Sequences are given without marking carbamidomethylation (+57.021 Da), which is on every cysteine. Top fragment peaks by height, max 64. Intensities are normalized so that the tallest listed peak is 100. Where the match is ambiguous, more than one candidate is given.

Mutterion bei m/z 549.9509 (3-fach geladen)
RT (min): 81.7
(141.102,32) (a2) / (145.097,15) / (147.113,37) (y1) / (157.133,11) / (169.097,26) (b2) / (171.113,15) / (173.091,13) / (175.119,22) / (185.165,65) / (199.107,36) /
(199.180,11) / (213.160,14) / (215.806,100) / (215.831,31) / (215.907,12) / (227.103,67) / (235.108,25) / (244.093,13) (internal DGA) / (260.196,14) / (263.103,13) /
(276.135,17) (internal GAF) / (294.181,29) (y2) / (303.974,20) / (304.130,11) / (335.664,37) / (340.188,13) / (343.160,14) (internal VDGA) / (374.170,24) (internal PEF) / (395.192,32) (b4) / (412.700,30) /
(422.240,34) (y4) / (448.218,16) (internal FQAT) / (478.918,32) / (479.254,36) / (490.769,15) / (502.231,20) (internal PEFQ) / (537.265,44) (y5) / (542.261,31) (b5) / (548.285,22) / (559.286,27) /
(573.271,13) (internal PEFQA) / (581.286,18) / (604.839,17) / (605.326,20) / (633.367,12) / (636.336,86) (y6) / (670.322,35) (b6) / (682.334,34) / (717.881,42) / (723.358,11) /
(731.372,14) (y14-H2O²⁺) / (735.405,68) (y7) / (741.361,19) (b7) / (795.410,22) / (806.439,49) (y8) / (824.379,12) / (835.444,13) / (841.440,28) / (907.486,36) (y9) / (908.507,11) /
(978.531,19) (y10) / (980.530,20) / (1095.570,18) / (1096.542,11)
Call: PAPEFQATAVVDGAFK
Estimated confidence: very high, 99%
Modifications: none
Monoisotopic mass: 1646.8304 Da
Bonds covered: 12 of 15
Protein match: Peroxiredoxin-2 (PRDX2, Q9BGI3)
Residues whose order the peaks leave open: P1-A2, P3-E4, G13-A14

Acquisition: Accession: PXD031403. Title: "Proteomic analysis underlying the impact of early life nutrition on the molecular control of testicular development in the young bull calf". Taxon: Bos taurus. Sample details: material: testes parenchyma. Enzyme used for proteolysis: trypsin. Peptides were fragmented with HCD and the spectra were recorded on Q Exactive.